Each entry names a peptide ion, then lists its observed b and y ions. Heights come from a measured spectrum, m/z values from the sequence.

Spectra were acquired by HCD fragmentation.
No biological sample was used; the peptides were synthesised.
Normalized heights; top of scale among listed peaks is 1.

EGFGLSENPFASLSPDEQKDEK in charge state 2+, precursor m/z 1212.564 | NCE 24
-----
276.155 (0.500) = y2
776.378 (0.250) = y6
834.363 (0.250) = b8
988.458 (1.000) = y8
1075.490 (1.000) = y9
1149.521 (0.500) = b11
1275.606 (0.750) = y11
1346.643 (0.250) = y12
1590.765 (0.750) = y14
-----

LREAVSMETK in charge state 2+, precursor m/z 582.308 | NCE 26
-----
147.113 (0.250) = y1
248.160 (0.750) = y2
916.456 (1.000) = b8
1017.503 (0.250) = b9
-----

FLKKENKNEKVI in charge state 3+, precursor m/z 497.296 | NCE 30
-----
132.102 (0.556) = y1
231.170 (0.278) = y2
261.160 (0.222) = b2
422.748 (0.167) = y7(2+)
444.769 (0.222) = b7(2+)
501.790 (0.056) = b8(2+)
551.317 (0.278) = y9(2+)
566.311 (0.111) = b9(2+)
602.351 (0.111) = y5
615.364 (1.000) = y10(2+)
630.359 (0.667) = b10(2+)
646.392 (0.056) = b5
671.906 (0.500) = y11(2+)
679.893 (0.889) = b11(2+)
-----

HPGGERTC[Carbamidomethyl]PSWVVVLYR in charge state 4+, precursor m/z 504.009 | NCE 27
-----
175.119 (0.090) = y1
235.119 (0.190) = b2
275.671 (0.070) = y4(2+)
325.205 (0.050) = y5(2+)
338.182 (0.210) = y2
360.494 (0.010) = b10(3+)
422.521 (0.070) = b11(3+)
448.196 (0.080) = b8(2+)
451.266 (0.620) = y3
540.238 (0.370) = b10(2+)
550.335 (1.000) = y4
633.278 (0.940) = b11(2+)
649.403 (0.810) = y5
682.812 (0.960) = b12(2+)
732.346 (0.350) = b13(2+)
748.472 (0.090) = y6
781.880 (0.060) = b14(2+)
1079.469 (0.010) = b10
-----